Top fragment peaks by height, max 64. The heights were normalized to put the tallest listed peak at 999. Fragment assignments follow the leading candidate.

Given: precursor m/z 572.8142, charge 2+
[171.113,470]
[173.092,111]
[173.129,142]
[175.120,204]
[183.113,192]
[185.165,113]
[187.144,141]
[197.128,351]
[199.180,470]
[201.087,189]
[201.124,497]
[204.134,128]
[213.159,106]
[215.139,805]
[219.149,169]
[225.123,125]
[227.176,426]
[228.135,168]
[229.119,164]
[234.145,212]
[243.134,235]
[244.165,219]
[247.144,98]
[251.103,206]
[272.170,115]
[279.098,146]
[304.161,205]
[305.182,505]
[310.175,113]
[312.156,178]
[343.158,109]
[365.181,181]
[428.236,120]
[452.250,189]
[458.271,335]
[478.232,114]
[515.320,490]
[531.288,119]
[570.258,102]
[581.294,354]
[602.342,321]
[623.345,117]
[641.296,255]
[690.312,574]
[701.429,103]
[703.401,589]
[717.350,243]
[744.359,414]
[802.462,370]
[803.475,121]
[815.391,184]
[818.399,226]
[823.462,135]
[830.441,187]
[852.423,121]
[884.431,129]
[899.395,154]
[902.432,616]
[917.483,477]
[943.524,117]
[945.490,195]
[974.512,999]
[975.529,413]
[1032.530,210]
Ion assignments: 204.13: y(2) | 305.18: y(3) | 515.32: y(5) | 602.34: y(6) | 703.40: y(7) | 802.46: y(8) | 917.48: y(9) | 974.51: y(10) | 171.11: b(2) | 228.14: b(3) | 343.16: b(4)
Candidate peptides:
1) GIGDVTSPITGK | 0.99
Modified residues: none; Formula: C49H85N13O18; Theoretical neutral mass: 1143.6136 Da; Share of listed intensity explained: 28%; Bond coverage: 8 of 11; Protein match: Oxaloacetate decarboxylase alpha chain (oadA, O67544); Position in protein: 543-554; Measured neutral mass: 1143.614 Da
Apparently also in the isolation window: ELSAYEFASK [z=2] - 234.15: y(2) | 243.13: b(2) | 452.25: y(4) | 581.29: y(5) | 744.36: y(6) | 815.39: y(7)

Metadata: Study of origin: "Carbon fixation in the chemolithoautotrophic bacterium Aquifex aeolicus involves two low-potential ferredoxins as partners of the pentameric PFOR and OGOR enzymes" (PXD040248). Organism(s): Aquifex aeolicus. Digestion protease: trypsin. Measured on Q Exactive (HCD).